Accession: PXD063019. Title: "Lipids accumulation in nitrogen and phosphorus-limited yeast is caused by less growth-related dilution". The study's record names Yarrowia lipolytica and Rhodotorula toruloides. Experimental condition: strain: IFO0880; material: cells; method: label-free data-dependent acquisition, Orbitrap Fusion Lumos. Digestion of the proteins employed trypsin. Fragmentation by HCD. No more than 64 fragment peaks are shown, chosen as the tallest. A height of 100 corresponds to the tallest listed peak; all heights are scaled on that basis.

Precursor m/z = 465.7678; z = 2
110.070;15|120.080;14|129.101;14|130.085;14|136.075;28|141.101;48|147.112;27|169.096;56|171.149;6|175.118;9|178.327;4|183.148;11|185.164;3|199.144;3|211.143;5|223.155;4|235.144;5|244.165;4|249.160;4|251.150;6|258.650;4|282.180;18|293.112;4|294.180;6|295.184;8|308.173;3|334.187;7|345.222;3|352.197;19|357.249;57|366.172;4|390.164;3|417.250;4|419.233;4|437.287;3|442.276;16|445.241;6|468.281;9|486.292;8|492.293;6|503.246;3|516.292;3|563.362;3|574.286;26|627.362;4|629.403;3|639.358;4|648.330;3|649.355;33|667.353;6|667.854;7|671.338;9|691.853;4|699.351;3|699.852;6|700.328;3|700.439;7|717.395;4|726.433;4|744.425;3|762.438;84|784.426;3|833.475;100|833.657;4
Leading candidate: PALYEPIK (99%)
Mods: none; Elemental formula: C45H71N9O12; Monoisotopic mass: 929.5222 Da; Precursor mass error: -1.3 ppm; Share of listed intensity explained: 72%; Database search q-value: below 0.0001; Neutral mass: 929.521 Da; Order not fixed by the main ion series: none
Assigned peaks: 833.48 = y7; 762.44 = y6; 357.25 = y3; 169.10 = b2; 141.10 = a2; 649.36 = y5; 136.08 = immonium Y; 147.11 = y1; 574.29 = b5; 282.18 = b3; 130.09 = y1-NH3; 129.10 = y1-H2O; 183.15 = int PI-CO; 468.28 = y4-H2O; 671.34 = b6; 486.29 = y4; 445.24 = b4; 211.14 = int PI; 417.25 = a4; 293.11 = int YE; 744.43 = y6-H2O; 390.16 = int YEP; 784.43 = b7; 503.25 = int LYEP